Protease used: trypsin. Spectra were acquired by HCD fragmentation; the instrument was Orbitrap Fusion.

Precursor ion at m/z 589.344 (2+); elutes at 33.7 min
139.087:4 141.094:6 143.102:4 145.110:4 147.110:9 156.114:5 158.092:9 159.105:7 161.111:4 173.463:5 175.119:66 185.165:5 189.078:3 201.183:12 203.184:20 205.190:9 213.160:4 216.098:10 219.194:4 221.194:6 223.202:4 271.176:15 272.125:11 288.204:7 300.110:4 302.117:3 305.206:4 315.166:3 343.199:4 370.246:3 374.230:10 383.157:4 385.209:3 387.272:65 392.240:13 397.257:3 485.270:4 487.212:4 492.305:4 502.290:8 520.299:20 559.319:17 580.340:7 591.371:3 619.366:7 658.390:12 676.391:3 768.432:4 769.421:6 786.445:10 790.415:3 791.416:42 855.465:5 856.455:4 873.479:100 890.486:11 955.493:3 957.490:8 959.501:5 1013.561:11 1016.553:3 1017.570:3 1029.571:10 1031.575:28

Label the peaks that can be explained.
175.119,y1 +R
288.204,y2 +L
387.272,y3 +V
502.290,y4 +D
559.319,y5 +G
658.390,y6 +V
786.445,y7 +Q
392.240,b1 +[iTRAQ8plex]-S
520.299,b2 +Q
619.366,b3 +V
676.391,b4 +G
791.416,b5 +D
890.486,b6 +V
158.092,y1-NH3
271.176,y2-NH3
370.246,y3-NH3
485.270,y4-NH3
768.432,y7-H2O
769.421,y7-NH3
385.209,y7-NH3 2+
873.479,b6-NH3
492.305,a2
591.371,a3
580.340,parent-H2O 2+
185.165,internal-VL-CO
213.160,internal-VL
272.125,internal-VGD

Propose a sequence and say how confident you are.
[iTRAQ8plex]-SQVGDVLR, probability 99%

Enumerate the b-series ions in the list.
b1, b2, b3, b4, b5 and b6.

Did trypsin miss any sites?
No, none.

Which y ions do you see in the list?
y1, y2, y3, y4, y5, y6 and y7.

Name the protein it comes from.
Myosin light chain 1/3, skeletal muscle isoform (A0A8D2BMX3), residues 195 to 202; the same sequence is also encoded elsewhere (other genes: 23).